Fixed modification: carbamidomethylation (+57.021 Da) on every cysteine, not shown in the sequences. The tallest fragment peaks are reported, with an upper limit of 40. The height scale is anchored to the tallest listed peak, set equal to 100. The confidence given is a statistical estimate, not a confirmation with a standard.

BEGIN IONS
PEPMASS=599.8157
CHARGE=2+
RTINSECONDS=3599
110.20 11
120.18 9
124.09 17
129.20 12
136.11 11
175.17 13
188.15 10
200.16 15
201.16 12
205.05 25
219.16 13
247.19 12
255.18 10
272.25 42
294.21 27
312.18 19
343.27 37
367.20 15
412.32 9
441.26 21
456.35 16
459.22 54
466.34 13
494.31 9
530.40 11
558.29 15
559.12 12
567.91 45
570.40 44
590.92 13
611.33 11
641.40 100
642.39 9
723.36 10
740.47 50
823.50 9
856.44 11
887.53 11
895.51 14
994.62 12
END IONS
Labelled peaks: 175.17 is y1; 255.18 is y2-NH3; 272.25 is y2; 294.21 is b3-H2O; 312.18 is b3; 343.27 is y3; 441.26 is b4-H2O; 456.35 is y4; 459.22 is b4; 558.29 is b5; 570.40 is y5; 590.92 is precursor-H2O²⁺; 611.33 is b6-H2O; 641.40 is y6; 642.39 is y6+i; 740.47 is y7; 856.44 is b8; 887.53 is y8
Putative peptide: (pyro)-QTVM(ox)VANLAPR
Conf.: almost certain, 99%
PTMs: cyclisation to pyroglutamate on the N-terminus and oxidation on M4 | Molecular formula: C51H87N15O16S | Mass error: -0.6 ppm | Intensity explained: 62% | Precursor neutral mass: 1197.617 Da | Residues whose order the peaks leave open: Q1-V3

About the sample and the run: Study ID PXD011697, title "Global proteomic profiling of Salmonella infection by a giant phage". Sample details: organism: Salmonella enterica serovar Typhimurium; material: cells; medium: M9CA medium with glucose. Peptides were generated by digestion with trypsin. Note that the instrument was Orbitrap Fusion Lumos. Expect fragment mass errors of up to 0.5 m/z.